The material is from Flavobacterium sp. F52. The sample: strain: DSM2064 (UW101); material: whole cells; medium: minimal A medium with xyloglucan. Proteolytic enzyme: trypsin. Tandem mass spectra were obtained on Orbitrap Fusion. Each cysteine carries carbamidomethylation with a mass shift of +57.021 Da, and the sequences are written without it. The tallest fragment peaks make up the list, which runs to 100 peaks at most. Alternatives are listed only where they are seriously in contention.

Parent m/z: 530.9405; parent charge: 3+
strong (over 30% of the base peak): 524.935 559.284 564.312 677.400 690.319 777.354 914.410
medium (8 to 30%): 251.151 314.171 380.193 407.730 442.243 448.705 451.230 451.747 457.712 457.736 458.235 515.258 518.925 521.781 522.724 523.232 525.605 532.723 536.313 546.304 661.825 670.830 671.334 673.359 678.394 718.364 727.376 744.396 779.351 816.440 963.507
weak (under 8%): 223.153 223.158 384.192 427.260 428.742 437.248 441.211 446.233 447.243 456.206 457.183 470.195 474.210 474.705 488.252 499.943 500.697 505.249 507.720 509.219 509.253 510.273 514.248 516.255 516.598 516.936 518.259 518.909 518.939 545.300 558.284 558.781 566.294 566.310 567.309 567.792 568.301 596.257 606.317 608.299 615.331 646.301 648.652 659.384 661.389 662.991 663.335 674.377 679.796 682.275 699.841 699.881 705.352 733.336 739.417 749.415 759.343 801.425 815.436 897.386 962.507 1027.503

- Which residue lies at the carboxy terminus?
  That is arginine (R).

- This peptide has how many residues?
  Length: 14 residues.

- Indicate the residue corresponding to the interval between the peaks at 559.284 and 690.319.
  Spacing 131.035 -> methionine (M), residue mass 131.040.

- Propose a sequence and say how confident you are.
  #1 HIEAIIHSMTPGER - 99%

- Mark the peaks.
  - y4, 458.24
- y5, 559.28
- y6, 690.32
- y7, 777.35
- y8, 914.41
- y8++, 457.71
- y9, 1027.50
- y9++, 514.25
- y11++, 606.32
- y12++, 670.83
- y13++, 727.38
- b2, 251.15
- b3, 380.19
- b4, 451.23
- b5, 564.31
- b6, 677.40
- b7++, 407.73
- y4-NH3, 441.21
- y7-H2O, 759.34
- y8-NH3, 897.39
- y8-H2O++, 448.71
- y9-H2O++, 505.25
- y12-H2O++, 661.83
- y13-H2O++, 718.36
- b5-H2O, 546.30
- b6-H2O, 659.38
- b8-H2O++, 442.24
- b10-H2O++, 558.28
- b13-H2O++, 699.84
- a2, 223.15
- precursor-H2O+++, 524.94
- internal IEA, 314.17
- internal HSMT, 457.18
- b10-H2O++ M+1, 558.78
- y12++ M+1, 671.33

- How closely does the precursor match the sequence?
  From the calculated m/z, 530.9401, an error of +0.8 ppm follows.

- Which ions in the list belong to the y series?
  y4, y5, y6, y7, y8, y9, y11, y12 and y13.

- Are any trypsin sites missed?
  There are none.

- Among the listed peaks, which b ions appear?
  b2, b3, b4, b5, b6 and b7.